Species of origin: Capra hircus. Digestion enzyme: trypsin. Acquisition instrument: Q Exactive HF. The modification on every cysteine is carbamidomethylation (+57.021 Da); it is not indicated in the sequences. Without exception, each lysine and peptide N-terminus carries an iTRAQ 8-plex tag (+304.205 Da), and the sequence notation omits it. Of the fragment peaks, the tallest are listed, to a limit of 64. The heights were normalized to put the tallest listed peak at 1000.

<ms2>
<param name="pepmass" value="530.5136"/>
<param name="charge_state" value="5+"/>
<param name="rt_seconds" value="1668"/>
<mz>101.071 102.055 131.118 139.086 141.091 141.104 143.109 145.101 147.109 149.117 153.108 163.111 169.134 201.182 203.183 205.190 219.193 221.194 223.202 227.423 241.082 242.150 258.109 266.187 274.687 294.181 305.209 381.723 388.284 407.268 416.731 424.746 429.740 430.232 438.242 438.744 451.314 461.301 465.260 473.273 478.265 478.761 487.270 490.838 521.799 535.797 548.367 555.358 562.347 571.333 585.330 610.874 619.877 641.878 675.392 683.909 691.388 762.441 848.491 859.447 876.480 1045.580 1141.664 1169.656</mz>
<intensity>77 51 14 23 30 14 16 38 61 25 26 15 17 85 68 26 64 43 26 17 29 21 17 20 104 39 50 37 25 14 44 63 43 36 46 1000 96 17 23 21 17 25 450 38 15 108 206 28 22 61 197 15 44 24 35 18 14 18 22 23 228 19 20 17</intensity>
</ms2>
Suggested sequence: REATNPPVIQEEKPK
Est. probability: 0.99
Chemical formula: C96[13C]21H198N31[15N]3O34 | Theoretical neutral mass: 2647.5425 Da | Precursor error: -4.1 ppm | Explained intensity: 76% | Cleavages seen: 11 of 14 | Precursor neutral mass: 2647.532 Da
What each peak is: 101.07 immonium Q; 102.06 immonium E; 242.15 internal IQ; 258.11 internal QE; 274.69 y2++; 294.18 internal PPV; 305.21 tag ion; 381.72 b4++; 429.74 b5-H2O++; 430.23 b5-NH3++; 438.74 b5++; 451.31 y1; 478.27 b6-H2O++; 478.76 b6-NH3++; 487.27 b6++; 490.84 y3++; 535.80 b7++; 548.37 y2; 555.36 y4++; 562.35 internal EK; 585.33 b8++; 610.87 y5-H2O++; 619.88 y5++; 641.88 b9++; 675.39 y6-NH3++; 683.91 y6++; 691.39 internal EEK; 762.44 b4; 848.49 a5; 859.45 b5-NH3; 876.48 b5; 1141.66 a8; 1169.66 b8